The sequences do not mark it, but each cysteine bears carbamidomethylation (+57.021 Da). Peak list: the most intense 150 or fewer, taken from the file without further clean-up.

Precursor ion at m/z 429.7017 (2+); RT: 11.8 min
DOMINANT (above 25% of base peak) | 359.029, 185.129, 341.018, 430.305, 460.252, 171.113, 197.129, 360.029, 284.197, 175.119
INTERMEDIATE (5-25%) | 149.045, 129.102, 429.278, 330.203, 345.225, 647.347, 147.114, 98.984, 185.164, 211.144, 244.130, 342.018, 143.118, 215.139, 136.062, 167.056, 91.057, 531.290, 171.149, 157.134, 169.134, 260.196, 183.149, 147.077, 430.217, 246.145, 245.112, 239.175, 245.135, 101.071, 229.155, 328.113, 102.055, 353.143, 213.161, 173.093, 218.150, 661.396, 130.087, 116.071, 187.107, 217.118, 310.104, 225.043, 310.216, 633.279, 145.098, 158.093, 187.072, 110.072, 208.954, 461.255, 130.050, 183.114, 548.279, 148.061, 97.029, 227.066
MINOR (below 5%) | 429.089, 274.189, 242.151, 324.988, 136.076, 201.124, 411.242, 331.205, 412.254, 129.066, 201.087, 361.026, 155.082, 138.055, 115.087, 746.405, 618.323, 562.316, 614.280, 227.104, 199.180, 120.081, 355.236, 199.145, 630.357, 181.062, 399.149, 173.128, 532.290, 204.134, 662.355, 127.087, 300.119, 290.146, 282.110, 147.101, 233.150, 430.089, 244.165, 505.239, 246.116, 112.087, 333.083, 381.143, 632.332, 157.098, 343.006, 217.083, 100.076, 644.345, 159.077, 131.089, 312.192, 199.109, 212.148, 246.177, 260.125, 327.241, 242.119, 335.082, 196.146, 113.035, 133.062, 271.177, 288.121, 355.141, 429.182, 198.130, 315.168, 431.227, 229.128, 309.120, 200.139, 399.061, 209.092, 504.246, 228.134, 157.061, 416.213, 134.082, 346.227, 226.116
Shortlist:
* [Gln->pyro-Glu]-QDTADAVR: fairly high, 90%
Modifications: cyclisation to pyroglutamate on the N-terminus | Calculated monoisotopic mass: 857.3879 Da | Intensity explained: 12% | Bonds covered: 6 of 7 | Measured neutral mass: 857.389 Da | Order not shown by the fragments: Q1-D2
Peak assignments: 175.119 y1 | 274.189 y2 | 345.225 y3 | 460.252 y4 | 531.290 y5 | 632.332 y6 | 227.066 b2 | 328.113 b3 | 399.149 b4 | 158.093 y1-NH3 | 310.104 b3-H2O | 381.143 b4-H2O | 300.119 a3 | 101.071 imm Q | 112.087 imm R-NH3 | 346.227 y3 isotope | 461.255 y4 isotope | 532.290 y5 isotope

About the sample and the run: Peptides were produced with trypsin as the protease. Run on Orbitrap Exploris 240, fragmented with HCD.